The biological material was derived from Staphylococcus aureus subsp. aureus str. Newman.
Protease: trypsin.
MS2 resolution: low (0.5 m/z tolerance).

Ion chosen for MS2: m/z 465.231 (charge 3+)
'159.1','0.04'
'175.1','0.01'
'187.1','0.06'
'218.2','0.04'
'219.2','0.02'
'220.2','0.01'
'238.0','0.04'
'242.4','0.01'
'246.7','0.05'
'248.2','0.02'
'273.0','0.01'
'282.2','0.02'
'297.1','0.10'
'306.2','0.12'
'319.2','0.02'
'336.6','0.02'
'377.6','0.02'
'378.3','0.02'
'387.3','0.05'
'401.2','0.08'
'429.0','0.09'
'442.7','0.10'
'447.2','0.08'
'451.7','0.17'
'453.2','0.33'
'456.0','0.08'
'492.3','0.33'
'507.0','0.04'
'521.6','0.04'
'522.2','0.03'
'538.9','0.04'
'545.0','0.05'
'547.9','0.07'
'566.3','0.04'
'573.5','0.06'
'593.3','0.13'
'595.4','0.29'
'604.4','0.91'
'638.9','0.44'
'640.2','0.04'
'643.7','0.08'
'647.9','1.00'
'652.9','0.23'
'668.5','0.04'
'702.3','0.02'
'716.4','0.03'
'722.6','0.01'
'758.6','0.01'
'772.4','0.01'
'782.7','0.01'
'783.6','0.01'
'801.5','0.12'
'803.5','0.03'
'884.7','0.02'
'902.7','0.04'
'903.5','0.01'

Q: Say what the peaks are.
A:
175.1 → y(1)
306.2 → y(2)
492.3 → y(3)
246.7 → y(3) 2+
593.3 → y(4)
297.1 → y(4) 2+
547.9 → y(8) 2+
604.4 → y(9) 2+
647.9 → y(10) 2+
187.1 → b(2)
801.5 → b(7)
401.2 → b(7) 2+
451.7 → b(8) 2+
545.0 → b(9) 2+
538.9 → y(8)-H2O 2+
595.4 → y(9)-H2O 2+
638.9 → y(10)-H2O 2+
282.2 → b(3)-H2O
442.7 → b(8)-H2O 2+

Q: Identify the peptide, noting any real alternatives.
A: VSLKEDETWMR
Estimated confidence: 99%
Other contenders: none

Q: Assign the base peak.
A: Peak m/z 647.9 -> y(10) 2+: the last 10 residues (SLKEDETWMR), charge 2+.